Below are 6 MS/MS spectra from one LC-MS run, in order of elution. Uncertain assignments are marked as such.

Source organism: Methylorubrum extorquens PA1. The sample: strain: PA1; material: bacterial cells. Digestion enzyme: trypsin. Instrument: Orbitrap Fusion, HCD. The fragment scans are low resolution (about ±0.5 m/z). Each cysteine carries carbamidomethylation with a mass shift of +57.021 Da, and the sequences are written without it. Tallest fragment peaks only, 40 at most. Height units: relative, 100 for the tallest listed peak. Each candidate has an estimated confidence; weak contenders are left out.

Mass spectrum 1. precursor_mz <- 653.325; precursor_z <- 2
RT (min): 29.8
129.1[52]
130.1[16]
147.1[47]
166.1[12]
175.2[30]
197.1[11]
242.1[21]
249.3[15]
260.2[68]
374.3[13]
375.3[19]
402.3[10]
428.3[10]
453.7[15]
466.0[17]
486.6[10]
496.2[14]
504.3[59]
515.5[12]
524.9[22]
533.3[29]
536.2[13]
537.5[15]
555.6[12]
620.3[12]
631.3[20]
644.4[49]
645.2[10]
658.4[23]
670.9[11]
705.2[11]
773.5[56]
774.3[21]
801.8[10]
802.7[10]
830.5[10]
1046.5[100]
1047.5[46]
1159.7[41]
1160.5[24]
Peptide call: ARFEPGN(deam)GTDLK (confident, 99%)
Ion assignments:
m/z 129.1: y1-H2O
m/z 147.1: y1
m/z 260.2: y2
m/z 375.3: b3 or y3
m/z 504.3: b4
m/z 533.3: y5
m/z 631.3: y6-NH3
m/z 644.4: precursor-H2O^2
m/z 658.4: b6
m/z 773.5: b7
m/z 774.3: b7 isotope
m/z 830.5: b8
m/z 1046.5: b10
m/z 1047.5: b10 isotope
m/z 1159.7: b11
m/z 1160.5: b11 isotope

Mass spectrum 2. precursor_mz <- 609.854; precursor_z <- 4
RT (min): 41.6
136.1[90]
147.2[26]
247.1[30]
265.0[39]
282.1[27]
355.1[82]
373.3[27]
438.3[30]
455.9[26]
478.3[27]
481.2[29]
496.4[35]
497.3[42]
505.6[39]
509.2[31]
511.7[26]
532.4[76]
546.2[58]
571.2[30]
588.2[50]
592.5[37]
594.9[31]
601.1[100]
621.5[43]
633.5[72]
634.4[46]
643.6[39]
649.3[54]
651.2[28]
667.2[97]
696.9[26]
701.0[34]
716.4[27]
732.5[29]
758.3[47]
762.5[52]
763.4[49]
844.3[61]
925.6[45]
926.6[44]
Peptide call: SRVGK(carb)KPVPVPSGVTATVTGQTVK (doubtful, 20%); (carb)-SRVGKKPVPVPSGVTATVTGQTVK (doubtful, 10%); SRVGKK(carb)PVPVPSGVTATVTGQTVK (doubtful, 5%)
Ion assignments for the first candidate:
m/z 147.2: y1
m/z 478.3: b14^3
m/z 511.7: b15^3
m/z 532.4: y5
m/z 571.2: b5
m/z 594.9: b11^2
m/z 633.5: y6
m/z 667.2: b13^2
m/z 716.4: b14^2
m/z 732.5: y7

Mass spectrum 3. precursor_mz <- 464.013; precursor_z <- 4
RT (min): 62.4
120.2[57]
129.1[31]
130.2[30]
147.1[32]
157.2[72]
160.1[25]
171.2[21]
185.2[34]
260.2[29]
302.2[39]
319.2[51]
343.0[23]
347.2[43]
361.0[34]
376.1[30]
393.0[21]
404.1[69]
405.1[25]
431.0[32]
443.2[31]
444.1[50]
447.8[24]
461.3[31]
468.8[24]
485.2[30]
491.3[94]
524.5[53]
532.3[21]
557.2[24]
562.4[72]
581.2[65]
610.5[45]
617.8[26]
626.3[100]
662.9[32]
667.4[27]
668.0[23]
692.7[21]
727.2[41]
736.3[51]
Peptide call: LAVVHNGIIEN(deam)FRELK (tentative, 50%); LAVVHN(deam)GIIENFRELK (doubtful, 25%)
Ion assignments for the first candidate:
m/z 120.2: Imm-F
m/z 129.1: y1-H2O
m/z 147.1: y1
m/z 157.2: a2
m/z 185.2: b2
m/z 260.2: y2
m/z 468.8: y7^2
m/z 491.3: y12^3
m/z 532.3: b14^3
m/z 557.2: y14^3
m/z 610.5: y10^2
m/z 667.4: y11^2
m/z 736.3: y12^2

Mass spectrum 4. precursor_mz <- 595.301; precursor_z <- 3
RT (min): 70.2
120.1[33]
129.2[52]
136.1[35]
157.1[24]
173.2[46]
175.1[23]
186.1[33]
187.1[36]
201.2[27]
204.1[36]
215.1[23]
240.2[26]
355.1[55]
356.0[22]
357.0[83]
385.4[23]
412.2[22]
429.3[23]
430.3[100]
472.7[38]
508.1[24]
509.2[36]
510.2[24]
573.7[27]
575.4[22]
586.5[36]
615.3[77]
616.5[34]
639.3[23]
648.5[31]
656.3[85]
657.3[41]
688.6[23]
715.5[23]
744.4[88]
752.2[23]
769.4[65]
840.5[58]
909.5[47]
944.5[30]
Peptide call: not identified

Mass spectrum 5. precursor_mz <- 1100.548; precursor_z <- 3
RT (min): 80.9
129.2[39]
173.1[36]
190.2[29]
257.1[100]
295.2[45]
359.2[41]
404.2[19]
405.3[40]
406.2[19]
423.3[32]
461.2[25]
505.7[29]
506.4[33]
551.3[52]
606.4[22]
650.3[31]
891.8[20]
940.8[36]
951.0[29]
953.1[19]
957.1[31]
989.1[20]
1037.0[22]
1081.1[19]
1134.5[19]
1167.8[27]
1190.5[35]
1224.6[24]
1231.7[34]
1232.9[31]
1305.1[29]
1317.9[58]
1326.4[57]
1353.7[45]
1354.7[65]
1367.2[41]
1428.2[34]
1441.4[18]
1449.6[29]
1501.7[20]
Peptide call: AGQFFVGATLNMYPGPK(carb)GDRQNYEGLGQIK (doubtful, 25%)
Ion assignments:
m/z 129.2: b2 or y1-H2O
m/z 257.1: b3
m/z 404.2: b4
m/z 551.3: b5
m/z 650.3: b6
m/z 940.8: b18^2
m/z 951.0: y17^2
m/z 989.1: b19-H2O^2
m/z 1428.2: b26^2

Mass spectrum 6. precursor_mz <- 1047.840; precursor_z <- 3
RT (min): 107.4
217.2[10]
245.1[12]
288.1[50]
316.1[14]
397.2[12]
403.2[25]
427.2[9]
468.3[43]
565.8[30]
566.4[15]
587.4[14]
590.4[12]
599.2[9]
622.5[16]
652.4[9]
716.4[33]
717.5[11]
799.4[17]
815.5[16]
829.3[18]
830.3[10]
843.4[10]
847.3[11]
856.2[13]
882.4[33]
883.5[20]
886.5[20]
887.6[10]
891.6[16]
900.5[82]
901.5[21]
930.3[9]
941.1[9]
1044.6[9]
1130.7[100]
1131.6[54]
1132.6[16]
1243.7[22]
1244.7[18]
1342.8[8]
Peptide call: (fo)-SSGHAPSFTPSLEGDDDAVLPFAVEALDLR (fairly confident, 85%)
Ion assignments:
m/z 288.1: y2
m/z 397.2: b4
m/z 403.2: y3
m/z 468.3: b5
m/z 565.8: y10^2
m/z 587.4: y5
m/z 599.2: b12^2
m/z 622.5: y11^2
m/z 652.4: b7
m/z 716.4: y6
m/z 717.5: y6 isotope
m/z 799.4: b8
m/z 815.5: y7
m/z 856.2: b17-H2O^2
m/z 882.4: b9-H2O
m/z 883.5: b9-H2O isotope
m/z 886.5: y8
m/z 887.6: y8 isotope
m/z 891.6: b18-H2O^2
m/z 900.5: b18^2 or b9
m/z 941.1: b19-H2O^2
m/z 1130.7: y10
m/z 1131.6: y10 isotope
m/z 1243.7: y11
m/z 1244.7: y11 isotope
m/z 1342.8: y12